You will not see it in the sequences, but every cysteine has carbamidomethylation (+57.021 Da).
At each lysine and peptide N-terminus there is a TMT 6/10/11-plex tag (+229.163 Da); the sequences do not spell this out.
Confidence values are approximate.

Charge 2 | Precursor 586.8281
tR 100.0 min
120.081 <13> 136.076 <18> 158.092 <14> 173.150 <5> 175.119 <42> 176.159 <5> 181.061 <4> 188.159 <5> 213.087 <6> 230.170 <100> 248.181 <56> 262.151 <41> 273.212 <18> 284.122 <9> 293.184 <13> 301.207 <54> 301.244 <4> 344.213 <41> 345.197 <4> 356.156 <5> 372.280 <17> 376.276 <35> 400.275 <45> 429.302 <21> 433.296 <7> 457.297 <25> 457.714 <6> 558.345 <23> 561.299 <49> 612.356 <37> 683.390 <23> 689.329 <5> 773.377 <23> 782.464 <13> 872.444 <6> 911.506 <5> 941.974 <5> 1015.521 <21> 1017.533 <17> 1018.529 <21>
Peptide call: AVPDAVESR
Confidence: very high, 99%
Close rivals: none close
Modifications: only the fixed ones | Chemical formula: C47[13C]4H86N13[15N]O17 | Precursor mass error: +1.4 ppm | Intensity explained: 58% | From protein: Platelet endothelial cell adhesion molecule (PECAM1, P16284) | Residues: 719-727 | Order not fixed by the main ion series: P3-D4
Fragment matches: 158.092 (y(1)-NH3), 175.119 (y(1)), 213.087 (int(PD)), 230.170 (intact tag), 262.151 (y(2)), 273.212 (a(1)), 284.122 (int(PDA)), 301.207 (b(1)), 372.280 (a(2)), 400.275 (b(2)), 561.299 (y(5)), 612.356 (b(4)), 683.390 (b(5)), 773.377 (y(7)), 782.464 (b(6)), 872.444 (y(8)), 911.506 (b(7))

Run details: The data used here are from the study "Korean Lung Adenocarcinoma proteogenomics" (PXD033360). Origin (species): Homo sapiens. Conditions of this sample: material: lung tissue; clinical group: never-smoker lung adenocarcinoma without EGFR or ALK alteration; extract: tryptic peptides, high-pH reversed-phase fraction, global proteome; fraction: 20. enzyme=trypsin. Spectra were acquired by HCD fragmentation; the instrument was Q Exactive.